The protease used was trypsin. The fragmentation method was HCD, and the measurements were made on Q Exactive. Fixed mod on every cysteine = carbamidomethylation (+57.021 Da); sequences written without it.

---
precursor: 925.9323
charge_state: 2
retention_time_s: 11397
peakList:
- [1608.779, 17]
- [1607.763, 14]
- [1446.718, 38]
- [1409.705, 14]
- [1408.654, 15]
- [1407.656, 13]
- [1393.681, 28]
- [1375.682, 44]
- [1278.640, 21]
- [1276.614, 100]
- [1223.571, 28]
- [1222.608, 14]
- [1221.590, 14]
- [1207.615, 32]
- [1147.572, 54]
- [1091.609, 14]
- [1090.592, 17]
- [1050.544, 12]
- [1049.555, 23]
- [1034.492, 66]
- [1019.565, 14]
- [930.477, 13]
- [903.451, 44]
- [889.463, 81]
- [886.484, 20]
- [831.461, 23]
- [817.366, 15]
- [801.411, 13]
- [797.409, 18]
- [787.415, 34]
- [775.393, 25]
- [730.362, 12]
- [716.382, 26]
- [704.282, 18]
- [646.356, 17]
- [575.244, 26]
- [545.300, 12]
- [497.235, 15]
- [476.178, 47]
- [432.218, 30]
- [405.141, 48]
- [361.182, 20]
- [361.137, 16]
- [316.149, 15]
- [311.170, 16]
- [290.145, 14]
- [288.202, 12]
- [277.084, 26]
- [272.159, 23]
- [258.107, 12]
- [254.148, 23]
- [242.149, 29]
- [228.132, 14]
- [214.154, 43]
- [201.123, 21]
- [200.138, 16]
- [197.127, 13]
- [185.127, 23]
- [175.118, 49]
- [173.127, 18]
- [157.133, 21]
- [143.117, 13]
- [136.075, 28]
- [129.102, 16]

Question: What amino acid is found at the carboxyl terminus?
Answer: Arginine, written R.

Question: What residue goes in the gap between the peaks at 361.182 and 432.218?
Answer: For a gap of 71.036, the match is alanine (A), with residue mass 71.037.

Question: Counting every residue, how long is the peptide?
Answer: 16 amino acid residues.

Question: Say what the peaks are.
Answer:
175.118: y1 +R
290.145: y2 +D
361.182: y3 +A
432.218: y4 +A
545.300: y5 +L
775.393: y7 +ET
903.451: y8 +Q
1034.492: y9 +M
1147.572: y10 +L
1276.614: y11 +E
1375.682: y12 +V
1446.718: y13 +A
277.084: b2 +M[+15.9949]E
405.141: b3 +Q
476.178: b4 +A
575.244: b5 +V
704.282: b6 +E
817.366: b7 +L
157.133: internal LA-CO
185.127: internal LA
258.107: internal EQ

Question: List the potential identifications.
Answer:
1) M[+15.9949]EQAVELMQETLAADR, 0.99